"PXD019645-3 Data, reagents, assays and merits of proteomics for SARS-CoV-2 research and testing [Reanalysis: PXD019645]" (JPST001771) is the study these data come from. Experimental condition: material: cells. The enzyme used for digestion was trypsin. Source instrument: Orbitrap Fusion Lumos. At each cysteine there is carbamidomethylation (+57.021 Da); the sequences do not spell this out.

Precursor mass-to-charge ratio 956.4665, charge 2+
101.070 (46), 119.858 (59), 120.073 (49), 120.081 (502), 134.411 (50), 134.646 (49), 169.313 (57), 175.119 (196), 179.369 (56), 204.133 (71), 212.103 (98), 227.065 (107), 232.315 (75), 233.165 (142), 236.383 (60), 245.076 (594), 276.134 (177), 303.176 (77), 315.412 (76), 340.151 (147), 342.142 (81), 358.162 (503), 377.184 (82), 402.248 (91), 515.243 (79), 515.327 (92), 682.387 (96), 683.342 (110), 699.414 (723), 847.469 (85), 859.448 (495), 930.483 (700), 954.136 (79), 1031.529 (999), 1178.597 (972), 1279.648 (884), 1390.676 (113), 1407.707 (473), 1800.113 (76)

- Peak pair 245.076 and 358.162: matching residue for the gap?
  gap=113.086; residue=leucine or isoleucine (L/I); residue mass=113.084

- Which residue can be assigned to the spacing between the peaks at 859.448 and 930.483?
  The gap equals 71.035 and corresponds to alanine (A), which has a residue mass of 71.037.

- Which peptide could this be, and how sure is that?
  EDLFQTFTACPSLVQR
Confidence in the match: confident
Competing matches: none

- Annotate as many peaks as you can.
  175.119 y1; 303.176 y2; 402.248 y3; 515.327 y4; 699.414 y6; 859.448 y7; 930.483 y8; 1031.529 y9; 1178.597 y10; 1279.648 y11; 1407.707 y12; 245.076 b2; 358.162 b3; 682.387 y6-17; 1390.676 y12-17; 227.065 b2-18; 340.151 b3-18; 276.134 internal FQ; 377.184 internal FQT; 101.070 imm. Q; 120.081 imm. F

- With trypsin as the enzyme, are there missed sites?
  None were missed.

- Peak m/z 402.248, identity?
  m/z 402.248 is identified as y3, representing the last 3 residues (VQR), charge 1+.

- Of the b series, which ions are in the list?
  b2 and b3.